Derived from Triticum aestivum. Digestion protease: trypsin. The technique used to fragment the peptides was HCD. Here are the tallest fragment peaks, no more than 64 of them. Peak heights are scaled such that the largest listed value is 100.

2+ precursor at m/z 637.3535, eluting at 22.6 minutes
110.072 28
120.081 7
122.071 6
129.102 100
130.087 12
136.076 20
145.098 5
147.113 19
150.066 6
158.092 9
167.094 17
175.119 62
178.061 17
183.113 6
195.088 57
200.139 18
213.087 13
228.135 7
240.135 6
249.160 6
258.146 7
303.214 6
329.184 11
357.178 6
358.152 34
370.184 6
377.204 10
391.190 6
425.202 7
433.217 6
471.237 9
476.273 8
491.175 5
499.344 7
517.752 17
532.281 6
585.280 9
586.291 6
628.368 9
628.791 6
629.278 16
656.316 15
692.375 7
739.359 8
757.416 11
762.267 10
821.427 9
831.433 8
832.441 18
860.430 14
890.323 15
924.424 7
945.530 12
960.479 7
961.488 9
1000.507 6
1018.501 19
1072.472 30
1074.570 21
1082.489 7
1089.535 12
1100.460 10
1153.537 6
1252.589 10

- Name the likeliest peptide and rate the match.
  AKEIDLQVTEK [secure, 99%]

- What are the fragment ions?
  y1 (147.11), y3 (377.20), y4 (476.27), y7 (832.44), y8 (945.53), y9 (1074.57), b2 (200.14), b3 (329.18), y1-H2O (129.10), y1-NH3 (130.09), y2-H2O (258.15), b2-NH3 (183.11)